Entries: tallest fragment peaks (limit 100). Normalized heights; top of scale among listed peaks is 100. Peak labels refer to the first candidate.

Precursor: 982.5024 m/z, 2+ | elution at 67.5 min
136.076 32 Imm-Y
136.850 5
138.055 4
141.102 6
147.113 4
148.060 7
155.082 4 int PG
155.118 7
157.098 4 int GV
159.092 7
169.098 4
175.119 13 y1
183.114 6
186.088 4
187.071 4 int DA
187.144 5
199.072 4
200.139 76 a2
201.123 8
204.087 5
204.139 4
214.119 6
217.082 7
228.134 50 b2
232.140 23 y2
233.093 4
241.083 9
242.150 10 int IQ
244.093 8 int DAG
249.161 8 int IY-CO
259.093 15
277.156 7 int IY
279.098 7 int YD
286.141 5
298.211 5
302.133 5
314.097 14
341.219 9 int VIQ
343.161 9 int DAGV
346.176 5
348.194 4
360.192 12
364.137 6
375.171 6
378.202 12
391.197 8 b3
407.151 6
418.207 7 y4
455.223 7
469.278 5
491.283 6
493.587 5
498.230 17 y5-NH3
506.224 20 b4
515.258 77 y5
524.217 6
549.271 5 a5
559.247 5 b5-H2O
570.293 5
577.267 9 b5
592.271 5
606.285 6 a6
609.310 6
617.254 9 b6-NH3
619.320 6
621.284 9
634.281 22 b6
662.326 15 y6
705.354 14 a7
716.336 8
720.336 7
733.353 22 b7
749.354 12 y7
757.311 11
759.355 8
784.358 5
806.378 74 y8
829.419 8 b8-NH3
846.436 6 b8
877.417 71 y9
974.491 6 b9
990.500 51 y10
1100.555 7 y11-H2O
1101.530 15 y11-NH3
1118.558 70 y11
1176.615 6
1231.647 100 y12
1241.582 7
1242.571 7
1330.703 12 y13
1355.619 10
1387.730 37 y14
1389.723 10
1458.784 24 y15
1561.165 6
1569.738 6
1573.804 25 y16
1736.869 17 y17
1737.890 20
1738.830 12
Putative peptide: NIYDAGVIQLAGSFPGEGR
Match probability: 99%
Other contenders: none found
Elemental formula: C87H134N24O28 | Monoisotopic mass: 1962.9799 Da | Backbone bonds with an ion: 16 of 18 | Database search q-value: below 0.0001 | Measured neutral mass: 1962.990 Da

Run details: Digested with trypsin. The technique used to fragment the peptides was HCD.